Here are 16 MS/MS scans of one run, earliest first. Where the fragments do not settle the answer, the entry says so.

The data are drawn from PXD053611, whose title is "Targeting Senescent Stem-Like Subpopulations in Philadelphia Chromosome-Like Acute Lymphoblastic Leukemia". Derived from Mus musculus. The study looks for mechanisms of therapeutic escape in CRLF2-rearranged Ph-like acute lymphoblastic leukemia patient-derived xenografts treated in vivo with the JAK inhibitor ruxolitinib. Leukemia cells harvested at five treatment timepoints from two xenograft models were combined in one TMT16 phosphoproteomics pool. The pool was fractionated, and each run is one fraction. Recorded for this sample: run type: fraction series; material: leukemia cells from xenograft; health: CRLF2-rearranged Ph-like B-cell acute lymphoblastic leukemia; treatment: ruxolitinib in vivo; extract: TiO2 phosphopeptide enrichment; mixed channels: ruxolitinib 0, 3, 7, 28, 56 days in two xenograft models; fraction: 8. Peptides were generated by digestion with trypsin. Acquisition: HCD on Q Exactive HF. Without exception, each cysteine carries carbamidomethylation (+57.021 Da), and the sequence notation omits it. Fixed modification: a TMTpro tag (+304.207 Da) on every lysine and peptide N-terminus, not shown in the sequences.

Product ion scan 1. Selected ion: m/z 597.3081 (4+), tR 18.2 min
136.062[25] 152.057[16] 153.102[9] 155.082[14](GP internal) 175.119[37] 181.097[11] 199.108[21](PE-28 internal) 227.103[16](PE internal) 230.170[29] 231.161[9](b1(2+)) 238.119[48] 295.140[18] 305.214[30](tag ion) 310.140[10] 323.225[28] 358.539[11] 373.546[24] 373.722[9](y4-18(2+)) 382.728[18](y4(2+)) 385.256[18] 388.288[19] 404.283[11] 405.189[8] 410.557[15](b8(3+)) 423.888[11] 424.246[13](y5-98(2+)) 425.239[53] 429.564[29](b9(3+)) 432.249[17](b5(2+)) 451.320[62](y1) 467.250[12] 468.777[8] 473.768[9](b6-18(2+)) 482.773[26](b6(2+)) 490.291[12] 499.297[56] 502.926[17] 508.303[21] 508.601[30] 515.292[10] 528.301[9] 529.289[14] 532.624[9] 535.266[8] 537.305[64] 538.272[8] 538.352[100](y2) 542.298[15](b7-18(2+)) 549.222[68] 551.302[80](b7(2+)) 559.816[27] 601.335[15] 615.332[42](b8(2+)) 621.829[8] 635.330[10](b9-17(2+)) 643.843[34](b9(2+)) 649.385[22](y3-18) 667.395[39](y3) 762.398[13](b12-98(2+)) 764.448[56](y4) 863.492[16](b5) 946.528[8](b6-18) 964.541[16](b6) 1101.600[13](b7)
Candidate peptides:
- RVSSETHQGPGT(ph)PESK at M+1 | secure, 99%
Intensity explained: 49%
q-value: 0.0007
Source protein: Nuclear mitotic apparatus protein 1 (Numa1, E9Q7G0)
Protein positions: 1971-1986
Order not shown by the fragments: V2-E5, P10-T12

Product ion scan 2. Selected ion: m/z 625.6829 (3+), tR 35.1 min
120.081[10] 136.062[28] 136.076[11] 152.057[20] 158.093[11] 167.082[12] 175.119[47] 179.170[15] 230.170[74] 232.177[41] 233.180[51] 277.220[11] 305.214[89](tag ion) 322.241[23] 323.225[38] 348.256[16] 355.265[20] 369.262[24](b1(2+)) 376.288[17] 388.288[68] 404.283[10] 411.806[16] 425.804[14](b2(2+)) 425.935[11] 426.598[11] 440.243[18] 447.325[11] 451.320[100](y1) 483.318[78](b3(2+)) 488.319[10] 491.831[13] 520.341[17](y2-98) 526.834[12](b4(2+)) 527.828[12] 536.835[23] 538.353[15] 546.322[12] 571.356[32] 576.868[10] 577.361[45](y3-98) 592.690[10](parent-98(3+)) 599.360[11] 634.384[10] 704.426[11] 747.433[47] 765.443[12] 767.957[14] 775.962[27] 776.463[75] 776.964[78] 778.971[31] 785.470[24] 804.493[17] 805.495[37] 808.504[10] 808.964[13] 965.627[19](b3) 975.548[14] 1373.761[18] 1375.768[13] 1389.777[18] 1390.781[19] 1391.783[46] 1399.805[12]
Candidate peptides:
- KLDSM(ox)GS(ph)K at M+1 | uncertain, 45%
- something else | uncertain, 55%

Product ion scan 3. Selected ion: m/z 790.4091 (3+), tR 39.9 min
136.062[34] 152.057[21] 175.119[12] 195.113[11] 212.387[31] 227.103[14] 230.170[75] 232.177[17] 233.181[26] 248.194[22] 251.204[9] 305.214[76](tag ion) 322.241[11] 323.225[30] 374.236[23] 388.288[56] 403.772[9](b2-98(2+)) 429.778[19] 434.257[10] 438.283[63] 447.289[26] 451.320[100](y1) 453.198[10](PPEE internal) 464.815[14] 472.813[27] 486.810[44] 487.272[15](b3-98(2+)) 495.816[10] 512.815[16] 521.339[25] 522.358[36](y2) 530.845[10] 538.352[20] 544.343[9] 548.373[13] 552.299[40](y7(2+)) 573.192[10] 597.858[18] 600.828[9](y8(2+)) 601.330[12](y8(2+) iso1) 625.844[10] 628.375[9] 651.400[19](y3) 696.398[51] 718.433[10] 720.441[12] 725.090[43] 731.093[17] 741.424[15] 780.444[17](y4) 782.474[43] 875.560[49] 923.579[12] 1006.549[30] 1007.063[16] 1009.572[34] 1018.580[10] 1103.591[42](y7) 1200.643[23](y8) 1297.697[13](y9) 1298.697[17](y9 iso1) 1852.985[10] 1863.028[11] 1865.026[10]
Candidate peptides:
- S(ph)KS(ph)PPPPEEEAK at M+1 | secure, 99%
Intensity explained: 28%
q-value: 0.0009
Source protein: Heterogeneous nuclear ribonucleoprotein U-like protein 2 (Hnrnpul2, Q00PI9)
Protein positions: 224-235
Order not shown by the fragments: S1-S3, P6-E8

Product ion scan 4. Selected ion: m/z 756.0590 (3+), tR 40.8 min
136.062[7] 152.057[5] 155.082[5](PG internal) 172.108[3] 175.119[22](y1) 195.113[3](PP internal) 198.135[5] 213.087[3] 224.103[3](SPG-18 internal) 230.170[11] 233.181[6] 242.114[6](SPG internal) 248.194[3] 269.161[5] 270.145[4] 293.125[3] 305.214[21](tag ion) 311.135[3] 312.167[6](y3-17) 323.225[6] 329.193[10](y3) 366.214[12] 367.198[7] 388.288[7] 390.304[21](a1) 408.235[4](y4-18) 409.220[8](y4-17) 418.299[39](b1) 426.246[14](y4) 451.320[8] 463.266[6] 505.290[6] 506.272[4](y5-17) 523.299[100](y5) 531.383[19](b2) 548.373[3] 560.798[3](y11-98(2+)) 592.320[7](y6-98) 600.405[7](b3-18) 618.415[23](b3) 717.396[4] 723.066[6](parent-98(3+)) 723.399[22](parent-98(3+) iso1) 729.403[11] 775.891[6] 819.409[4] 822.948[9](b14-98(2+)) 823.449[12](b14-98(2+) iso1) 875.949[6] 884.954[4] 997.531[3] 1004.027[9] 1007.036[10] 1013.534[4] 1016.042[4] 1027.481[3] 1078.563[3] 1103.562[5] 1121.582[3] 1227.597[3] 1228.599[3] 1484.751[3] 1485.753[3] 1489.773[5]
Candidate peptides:
- IISPGSSTPSSTRS(ph)PPPGR at M+1 | probable, 95%
Intensity explained: 64%
Source protein: Regulation of nuclear pre-mRNA domain-containing protein 2 (Rprd2, Q6NXI6)
Protein positions: 775-793
Order not shown by the fragments: P4-S14, P17-G18

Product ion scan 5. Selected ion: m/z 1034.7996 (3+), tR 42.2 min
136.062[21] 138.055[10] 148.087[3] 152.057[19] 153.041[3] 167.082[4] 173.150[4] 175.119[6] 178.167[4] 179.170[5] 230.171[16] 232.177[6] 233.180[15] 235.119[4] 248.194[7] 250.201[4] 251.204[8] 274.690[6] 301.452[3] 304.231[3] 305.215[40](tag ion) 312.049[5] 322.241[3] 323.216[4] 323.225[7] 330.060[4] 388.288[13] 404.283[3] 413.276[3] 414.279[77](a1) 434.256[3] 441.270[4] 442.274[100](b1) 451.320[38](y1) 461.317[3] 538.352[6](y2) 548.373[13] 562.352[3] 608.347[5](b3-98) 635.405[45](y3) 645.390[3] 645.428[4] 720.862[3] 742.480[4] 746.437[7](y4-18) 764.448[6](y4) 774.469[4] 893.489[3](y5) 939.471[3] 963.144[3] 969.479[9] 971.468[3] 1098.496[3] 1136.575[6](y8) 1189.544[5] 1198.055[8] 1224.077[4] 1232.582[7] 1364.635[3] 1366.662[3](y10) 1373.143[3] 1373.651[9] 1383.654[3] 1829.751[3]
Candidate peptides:
- HPS(ph)GS(ph)NVSFSRDTEGGEEEPSK at M+1 | outside chance, 25%
- HPSGS(ph)NVS(ph)FSRDTEGGEEEPSK at M+1 | outside chance, 15%
- HPS(ph)GSNVS(ph)FSRDTEGGEEEPSK at M+1 | outside chance, 15%
- HPSGS(ph)NVSFS(ph)RDTEGGEEEPSK at M+1 | outside chance, 15%
- something else | outside chance, 30%

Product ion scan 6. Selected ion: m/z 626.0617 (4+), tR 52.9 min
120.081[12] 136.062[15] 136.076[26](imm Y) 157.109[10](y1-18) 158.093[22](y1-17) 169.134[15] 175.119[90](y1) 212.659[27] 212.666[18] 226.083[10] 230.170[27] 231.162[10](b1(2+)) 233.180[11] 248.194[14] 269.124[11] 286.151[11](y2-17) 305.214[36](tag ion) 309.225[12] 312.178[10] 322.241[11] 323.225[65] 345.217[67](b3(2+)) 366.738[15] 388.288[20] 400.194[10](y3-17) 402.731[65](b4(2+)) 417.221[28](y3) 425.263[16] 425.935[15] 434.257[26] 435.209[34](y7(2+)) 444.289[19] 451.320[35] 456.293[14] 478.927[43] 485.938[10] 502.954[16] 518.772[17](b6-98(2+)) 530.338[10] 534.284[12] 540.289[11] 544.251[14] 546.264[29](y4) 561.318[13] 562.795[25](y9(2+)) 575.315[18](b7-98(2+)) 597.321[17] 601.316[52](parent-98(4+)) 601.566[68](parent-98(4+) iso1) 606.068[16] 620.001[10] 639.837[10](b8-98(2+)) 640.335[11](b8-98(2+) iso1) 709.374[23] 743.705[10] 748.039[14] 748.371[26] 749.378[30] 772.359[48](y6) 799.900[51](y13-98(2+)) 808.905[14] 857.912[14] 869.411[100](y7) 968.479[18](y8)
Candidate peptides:
- RLDDYS(ph)LERVPPEENQR at M+1 | secure, 99%
Intensity explained: 54%
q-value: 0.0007
Source protein: Voltage-dependent P/Q-type calcium channel subunit alpha-1A (Cacna1a, P97445)
Protein positions: 2086-2102
Order not shown by the fragments: L2-D3, Y5-E8, P12-E13, N15-Q16

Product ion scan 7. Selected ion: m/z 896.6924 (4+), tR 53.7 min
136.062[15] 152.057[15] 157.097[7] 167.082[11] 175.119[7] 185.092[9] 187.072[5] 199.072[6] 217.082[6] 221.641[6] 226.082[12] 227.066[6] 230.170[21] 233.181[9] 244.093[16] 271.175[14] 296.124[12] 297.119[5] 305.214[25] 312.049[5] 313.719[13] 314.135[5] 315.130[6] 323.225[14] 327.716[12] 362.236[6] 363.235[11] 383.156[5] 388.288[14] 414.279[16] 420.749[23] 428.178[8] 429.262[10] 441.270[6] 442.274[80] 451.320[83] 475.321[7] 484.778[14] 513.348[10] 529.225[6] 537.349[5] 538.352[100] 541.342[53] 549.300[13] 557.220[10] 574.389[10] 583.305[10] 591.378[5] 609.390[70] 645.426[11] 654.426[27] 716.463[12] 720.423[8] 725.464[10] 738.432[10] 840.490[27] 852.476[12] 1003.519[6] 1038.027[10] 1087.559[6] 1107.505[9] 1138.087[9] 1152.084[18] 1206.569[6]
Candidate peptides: none found

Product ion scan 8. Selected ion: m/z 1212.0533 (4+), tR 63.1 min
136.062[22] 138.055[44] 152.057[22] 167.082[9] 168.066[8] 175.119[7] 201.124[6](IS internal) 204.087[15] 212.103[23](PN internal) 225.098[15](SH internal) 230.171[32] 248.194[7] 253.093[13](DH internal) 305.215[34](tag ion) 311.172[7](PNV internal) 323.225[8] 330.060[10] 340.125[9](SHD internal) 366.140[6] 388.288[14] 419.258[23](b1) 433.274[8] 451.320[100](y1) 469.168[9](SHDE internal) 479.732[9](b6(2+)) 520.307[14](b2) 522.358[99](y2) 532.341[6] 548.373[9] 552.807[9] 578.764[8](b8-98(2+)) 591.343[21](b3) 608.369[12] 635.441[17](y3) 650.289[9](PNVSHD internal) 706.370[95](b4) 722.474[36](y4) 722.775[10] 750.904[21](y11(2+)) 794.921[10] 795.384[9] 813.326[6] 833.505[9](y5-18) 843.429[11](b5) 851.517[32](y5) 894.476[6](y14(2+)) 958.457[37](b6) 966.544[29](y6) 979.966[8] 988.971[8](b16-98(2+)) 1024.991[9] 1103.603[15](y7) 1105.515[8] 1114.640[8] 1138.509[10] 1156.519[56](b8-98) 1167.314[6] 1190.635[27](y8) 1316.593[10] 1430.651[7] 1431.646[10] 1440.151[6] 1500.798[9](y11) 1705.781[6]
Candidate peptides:
- NTADHDES(ph)PPRTPTGNAPSSES(ph)DIDISSPNVSHDESIAK at M+2 | outside chance, 25%
- NTADHDES(ph)PPRTPTGNAPSSESDIDISS(ph)PNVSHDESIAK at M+2 | outside chance, 25%
- NTADHDES(ph)PPRTPTGNAPS(ph)SESDIDISSPNVSHDESIAK at M+2 | outside chance, 20%
- NTADHDES(ph)PPRTPTGNAPSS(ph)ESDIDISSPNVSHDESIAK at M+2 | outside chance, 20%
- something else | outside chance, 10%
Source protein: Histone acetyltransferase KAT7 (Kat7, Q5SVQ0)
Protein positions: 119-157

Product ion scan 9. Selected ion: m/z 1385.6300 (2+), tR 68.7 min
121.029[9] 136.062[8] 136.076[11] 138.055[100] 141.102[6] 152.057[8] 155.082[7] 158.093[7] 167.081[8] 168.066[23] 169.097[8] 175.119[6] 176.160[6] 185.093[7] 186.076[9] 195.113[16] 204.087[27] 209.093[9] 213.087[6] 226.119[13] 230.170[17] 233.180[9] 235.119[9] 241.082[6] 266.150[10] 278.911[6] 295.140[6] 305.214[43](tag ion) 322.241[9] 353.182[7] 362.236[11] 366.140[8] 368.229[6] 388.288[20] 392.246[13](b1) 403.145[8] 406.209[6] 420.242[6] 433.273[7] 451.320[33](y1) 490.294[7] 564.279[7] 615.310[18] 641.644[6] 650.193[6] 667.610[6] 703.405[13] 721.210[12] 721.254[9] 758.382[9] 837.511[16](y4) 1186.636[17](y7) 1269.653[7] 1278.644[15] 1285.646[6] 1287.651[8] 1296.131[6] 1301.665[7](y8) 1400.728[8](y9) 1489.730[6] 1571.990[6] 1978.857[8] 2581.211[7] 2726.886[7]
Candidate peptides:
- SS(ph)GS(ph)ETEQVVDFSDRETK at M+1 | uncertain, 50%
- SSGS(ph)ET(ph)EQVVDFSDRETK at M+1 | outside chance, 20%
- SS(ph)GSET(ph)EQVVDFSDRETK at M+1 | outside chance, 15%
- something else | outside chance, 15%
Source protein: Histone acetyltransferase KAT7 (Kat7, Q5SVQ0)
Protein positions: 101-118

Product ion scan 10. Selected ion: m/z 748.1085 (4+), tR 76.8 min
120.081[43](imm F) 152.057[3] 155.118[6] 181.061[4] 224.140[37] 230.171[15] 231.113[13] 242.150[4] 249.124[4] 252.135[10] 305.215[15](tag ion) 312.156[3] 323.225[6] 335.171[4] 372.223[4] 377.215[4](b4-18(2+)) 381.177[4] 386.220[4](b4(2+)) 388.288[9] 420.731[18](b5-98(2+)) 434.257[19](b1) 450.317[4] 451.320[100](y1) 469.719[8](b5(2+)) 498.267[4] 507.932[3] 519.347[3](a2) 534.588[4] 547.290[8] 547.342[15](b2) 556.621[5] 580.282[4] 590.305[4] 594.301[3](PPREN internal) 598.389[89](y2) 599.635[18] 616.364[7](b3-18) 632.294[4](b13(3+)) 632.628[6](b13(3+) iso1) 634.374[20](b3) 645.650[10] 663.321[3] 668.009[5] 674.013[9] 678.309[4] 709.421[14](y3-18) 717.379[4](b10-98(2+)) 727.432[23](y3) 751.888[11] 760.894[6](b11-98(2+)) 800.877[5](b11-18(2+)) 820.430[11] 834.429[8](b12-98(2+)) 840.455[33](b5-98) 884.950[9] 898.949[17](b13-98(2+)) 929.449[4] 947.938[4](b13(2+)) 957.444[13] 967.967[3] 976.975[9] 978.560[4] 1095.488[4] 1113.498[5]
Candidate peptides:
- ELSHS(ph)PPRENSFESS(ph)LEFK at M+1 | uncertain, 50%
- ELSHS(ph)PPRENSFES(ph)SLEFK at M+1 | uncertain, 40%
Source protein: Serine/arginine repetitive matrix protein 2 (Srrm2, Q8BTI8)
Protein positions: 1274-1292

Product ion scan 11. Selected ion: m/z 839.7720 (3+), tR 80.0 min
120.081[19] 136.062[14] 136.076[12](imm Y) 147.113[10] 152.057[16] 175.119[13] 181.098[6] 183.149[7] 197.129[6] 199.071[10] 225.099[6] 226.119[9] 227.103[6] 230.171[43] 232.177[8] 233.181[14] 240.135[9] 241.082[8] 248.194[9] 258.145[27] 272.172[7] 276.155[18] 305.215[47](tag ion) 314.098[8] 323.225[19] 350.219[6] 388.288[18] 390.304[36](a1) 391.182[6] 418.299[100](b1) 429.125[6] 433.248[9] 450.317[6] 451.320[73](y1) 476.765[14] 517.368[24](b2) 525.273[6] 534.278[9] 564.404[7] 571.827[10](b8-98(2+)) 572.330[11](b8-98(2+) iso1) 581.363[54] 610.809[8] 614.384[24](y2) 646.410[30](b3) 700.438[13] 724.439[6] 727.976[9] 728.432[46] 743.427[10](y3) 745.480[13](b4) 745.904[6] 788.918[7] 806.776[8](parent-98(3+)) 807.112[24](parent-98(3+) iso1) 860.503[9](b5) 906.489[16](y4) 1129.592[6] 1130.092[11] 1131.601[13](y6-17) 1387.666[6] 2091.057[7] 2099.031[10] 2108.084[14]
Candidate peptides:
- LVEVDS(ph)GRQIEYEYK at M+1 | secure, 98%
Intensity explained: 44%
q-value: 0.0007
Source protein: Lamin-B1 (Lmnb1, P14733)
Protein positions: 228-242
Order not shown by the fragments: S6-E11

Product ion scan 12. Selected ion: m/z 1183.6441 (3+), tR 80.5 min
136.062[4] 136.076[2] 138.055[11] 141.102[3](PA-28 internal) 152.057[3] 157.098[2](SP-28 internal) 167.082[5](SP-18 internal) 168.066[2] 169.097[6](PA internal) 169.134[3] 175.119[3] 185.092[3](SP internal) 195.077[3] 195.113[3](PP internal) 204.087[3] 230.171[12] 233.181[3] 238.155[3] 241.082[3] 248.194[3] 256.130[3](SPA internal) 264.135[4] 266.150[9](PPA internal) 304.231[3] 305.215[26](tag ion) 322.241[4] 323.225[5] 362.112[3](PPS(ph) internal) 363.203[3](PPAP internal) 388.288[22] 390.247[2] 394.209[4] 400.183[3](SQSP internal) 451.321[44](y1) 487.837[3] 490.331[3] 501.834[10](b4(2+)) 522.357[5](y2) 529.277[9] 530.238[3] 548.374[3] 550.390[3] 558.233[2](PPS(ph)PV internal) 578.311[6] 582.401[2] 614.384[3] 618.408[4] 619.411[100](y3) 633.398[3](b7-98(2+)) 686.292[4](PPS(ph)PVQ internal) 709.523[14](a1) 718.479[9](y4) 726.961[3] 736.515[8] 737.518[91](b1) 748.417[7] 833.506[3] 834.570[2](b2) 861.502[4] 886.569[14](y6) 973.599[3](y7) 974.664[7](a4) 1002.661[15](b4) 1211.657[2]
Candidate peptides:
- KPPAPPS(ph)PVQSQSPSTNWSPAVPAK at M+1 | uncertain, 60%
- KPPAPPSPVQSQS(ph)PSTNWSPAVPAK at M+1 | outside chance, 15%
- something else | outside chance, 25%

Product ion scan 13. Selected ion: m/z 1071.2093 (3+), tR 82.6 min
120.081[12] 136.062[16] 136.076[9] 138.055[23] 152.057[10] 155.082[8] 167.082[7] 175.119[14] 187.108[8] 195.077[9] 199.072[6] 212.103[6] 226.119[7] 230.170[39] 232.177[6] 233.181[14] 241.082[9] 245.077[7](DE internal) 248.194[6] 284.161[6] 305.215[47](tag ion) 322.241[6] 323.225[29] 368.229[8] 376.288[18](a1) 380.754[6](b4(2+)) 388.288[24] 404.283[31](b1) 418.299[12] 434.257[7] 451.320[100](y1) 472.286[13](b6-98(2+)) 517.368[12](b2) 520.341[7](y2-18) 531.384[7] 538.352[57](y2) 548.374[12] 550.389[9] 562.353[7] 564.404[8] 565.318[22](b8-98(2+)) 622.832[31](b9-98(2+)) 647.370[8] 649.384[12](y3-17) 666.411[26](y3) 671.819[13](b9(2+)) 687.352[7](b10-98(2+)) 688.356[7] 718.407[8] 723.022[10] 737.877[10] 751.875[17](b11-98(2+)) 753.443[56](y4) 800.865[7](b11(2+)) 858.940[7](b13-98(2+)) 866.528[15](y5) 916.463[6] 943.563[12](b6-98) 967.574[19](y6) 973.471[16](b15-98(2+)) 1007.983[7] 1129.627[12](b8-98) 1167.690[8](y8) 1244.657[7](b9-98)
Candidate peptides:
- VLSRNS(ph)ADDEELTNDSLTLSQSK at M+1 | probable, 95%
Intensity explained: 59%
Source protein: PHD finger protein 14 (Phf14, Q9D4H9)
Protein positions: 268-290
Order not shown by the fragments: S3-R4, N5-D9, L12-D15, S16-L17

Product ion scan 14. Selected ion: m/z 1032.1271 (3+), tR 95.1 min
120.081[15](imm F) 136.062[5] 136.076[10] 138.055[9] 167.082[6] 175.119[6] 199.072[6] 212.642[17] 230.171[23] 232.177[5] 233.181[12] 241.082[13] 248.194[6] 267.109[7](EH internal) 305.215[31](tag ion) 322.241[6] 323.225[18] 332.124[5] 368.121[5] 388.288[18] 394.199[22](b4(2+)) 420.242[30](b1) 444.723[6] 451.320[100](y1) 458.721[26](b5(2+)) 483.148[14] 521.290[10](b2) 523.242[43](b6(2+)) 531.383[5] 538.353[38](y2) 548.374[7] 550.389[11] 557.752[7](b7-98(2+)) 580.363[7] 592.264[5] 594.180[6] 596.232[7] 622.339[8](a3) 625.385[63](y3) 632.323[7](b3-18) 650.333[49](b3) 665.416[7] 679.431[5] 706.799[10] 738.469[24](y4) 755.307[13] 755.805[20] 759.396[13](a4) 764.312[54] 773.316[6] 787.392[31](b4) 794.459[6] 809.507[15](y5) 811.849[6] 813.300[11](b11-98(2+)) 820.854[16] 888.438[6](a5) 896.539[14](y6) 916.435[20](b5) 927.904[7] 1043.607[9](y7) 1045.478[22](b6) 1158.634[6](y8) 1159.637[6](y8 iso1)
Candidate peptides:
- DTEHEES(ph)S(ph)NDDLVDFSALSSK at M+1 | secure, 99%
Intensity explained: 62%
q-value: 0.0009
Source protein: Zinc finger protein castor homolog 1 (Casz1, Q9CWL2)
Protein positions: 713-733
Order not shown by the fragments: S7-V13

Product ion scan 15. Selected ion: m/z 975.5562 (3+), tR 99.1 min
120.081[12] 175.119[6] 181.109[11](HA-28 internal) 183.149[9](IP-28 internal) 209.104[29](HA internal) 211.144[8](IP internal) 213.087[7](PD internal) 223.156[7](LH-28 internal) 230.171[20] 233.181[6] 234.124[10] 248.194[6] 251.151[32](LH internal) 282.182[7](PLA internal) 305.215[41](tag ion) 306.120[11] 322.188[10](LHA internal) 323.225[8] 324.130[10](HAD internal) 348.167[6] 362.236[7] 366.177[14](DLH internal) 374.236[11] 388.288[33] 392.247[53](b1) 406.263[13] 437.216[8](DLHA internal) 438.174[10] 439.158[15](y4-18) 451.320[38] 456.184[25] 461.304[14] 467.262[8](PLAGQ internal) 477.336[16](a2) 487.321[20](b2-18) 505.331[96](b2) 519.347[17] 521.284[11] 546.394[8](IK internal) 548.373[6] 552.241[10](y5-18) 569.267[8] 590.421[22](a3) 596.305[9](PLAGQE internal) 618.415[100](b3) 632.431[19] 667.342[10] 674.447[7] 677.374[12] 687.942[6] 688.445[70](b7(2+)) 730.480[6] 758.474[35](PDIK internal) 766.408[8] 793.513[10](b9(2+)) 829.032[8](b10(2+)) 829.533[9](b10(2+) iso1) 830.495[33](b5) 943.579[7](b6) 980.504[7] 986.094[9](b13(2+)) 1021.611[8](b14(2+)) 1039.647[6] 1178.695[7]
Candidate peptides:
- SLIPDIKPLAGQEAVVDLHADD | favoured, 75%
- something else | outside chance, 25%

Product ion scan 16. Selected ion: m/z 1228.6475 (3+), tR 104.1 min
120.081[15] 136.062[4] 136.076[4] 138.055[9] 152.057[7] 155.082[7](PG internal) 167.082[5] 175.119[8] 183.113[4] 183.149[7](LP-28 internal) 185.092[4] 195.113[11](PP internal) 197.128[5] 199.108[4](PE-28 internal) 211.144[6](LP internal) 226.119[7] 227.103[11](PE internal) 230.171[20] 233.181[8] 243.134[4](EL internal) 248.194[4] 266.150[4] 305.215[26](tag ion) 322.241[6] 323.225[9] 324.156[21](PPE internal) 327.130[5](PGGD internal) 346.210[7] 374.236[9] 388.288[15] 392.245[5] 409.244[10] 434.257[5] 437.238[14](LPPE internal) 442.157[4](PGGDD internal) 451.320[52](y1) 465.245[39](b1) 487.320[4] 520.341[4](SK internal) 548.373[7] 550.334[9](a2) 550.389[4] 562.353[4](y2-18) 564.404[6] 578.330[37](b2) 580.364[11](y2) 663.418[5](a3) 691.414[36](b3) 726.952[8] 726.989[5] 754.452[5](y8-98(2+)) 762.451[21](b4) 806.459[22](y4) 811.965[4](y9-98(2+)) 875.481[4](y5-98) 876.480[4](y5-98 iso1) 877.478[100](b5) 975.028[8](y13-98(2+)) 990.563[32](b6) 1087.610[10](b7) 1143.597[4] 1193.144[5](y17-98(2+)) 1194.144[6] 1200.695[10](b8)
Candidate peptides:
- CLLADLPLPPELPGGDDLSKS(ph)PEEK at M+1 | favoured, 80%
- CLLADLPLPPELPGGDDLS(ph)KSPEEK at M+1 | outside chance, 10%
Source protein: Cyclin-dependent kinase 13 (Cdk13, Q69ZA1)
Protein positions: 644-668